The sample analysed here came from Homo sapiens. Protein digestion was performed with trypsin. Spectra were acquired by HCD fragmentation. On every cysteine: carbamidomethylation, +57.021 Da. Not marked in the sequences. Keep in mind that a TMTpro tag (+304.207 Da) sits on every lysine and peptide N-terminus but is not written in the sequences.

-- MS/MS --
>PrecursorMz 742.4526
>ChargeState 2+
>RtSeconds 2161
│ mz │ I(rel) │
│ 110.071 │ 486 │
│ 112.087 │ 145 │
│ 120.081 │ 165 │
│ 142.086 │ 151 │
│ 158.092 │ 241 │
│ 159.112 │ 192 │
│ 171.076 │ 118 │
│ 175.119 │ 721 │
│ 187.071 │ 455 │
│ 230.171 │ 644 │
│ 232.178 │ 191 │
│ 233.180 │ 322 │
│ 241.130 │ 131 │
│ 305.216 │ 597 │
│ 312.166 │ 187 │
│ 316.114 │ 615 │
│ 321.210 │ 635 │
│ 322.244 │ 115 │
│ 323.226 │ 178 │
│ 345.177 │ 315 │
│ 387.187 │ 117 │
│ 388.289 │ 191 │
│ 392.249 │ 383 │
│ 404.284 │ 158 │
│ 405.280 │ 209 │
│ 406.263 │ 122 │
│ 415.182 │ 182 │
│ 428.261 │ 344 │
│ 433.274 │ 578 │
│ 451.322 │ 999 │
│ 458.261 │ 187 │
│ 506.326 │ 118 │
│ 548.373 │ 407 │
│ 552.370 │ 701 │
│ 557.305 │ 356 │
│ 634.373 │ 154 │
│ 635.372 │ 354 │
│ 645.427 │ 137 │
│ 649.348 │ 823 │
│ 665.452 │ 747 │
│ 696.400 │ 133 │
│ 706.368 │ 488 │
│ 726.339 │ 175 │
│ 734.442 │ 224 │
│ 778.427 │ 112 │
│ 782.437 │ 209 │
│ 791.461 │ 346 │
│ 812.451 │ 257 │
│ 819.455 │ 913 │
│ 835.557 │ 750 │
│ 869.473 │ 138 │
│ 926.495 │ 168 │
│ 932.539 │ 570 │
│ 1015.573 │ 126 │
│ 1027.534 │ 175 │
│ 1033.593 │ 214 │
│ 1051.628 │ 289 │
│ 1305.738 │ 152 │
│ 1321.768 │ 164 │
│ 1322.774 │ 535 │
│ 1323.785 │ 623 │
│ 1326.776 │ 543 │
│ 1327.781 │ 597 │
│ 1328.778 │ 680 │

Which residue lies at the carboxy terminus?
K, that is, lysine.

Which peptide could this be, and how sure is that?
QTDGILTK
Confidence: 99%

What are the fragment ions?
m/z 305.216: whole tag
m/z 387.187: internal TDGI
m/z 405.280: a1
m/z 433.274: b1
m/z 451.322: y1
m/z 506.326: a2
m/z 552.370: y2
m/z 649.348: b3
m/z 665.452: y3
m/z 706.368: b4
m/z 791.461: a5
m/z 819.455: b5
m/z 835.557: y5
m/z 932.539: b6
m/z 1015.573: b7-H2O
m/z 1033.593: b7
m/z 1051.628: y7

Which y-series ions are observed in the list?
y1, y2, y3, y5 and y7.

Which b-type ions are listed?
b1, b3, b4, b5, b6 and b7.

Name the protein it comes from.
Phosphatidylinositol-3,5-bisphosphate 3-phosphatase MTMR6 (MTMR6, Q9Y217), residues 544 to 551.

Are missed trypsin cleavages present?
Missed cleavages: none.